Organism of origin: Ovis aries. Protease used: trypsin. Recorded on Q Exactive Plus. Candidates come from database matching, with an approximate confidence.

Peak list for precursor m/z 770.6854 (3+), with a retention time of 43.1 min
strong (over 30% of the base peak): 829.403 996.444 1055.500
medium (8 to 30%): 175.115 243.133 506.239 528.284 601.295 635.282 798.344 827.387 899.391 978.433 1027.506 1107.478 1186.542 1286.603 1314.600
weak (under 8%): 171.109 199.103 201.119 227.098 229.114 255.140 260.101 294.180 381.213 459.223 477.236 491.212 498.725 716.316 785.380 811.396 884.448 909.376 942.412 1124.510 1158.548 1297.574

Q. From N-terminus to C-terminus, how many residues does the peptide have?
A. 19 residues in total.

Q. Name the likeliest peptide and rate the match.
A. LDTLRDDPEMQPTYEMAER (99%)

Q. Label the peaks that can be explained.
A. internal PTYE at 491.212; y8^2 at 498.725; y4 at 506.239; y5 at 635.282; y6 at 798.344; b7-H2O at 811.396; b7 at 829.403; y7 at 899.391; y8-H2O at 978.433; y8 at 996.444; a9 at 1027.506; b9 at 1055.500; y9-NH3 at 1107.478; y9 at 1124.510; a10 at 1158.548; b10 at 1186.542; a11 at 1286.603; b11-NH3 at 1297.574; b11 at 1314.600

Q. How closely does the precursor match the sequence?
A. The theoretical value, m/z 770.6841, yields a relative error of +1.7 ppm.

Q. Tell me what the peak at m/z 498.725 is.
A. The m/z 498.725 peak is y8^2, meaning the last 8 residues (PTYEMAER), charge 2+.

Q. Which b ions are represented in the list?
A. b7, b9, b10 and b11.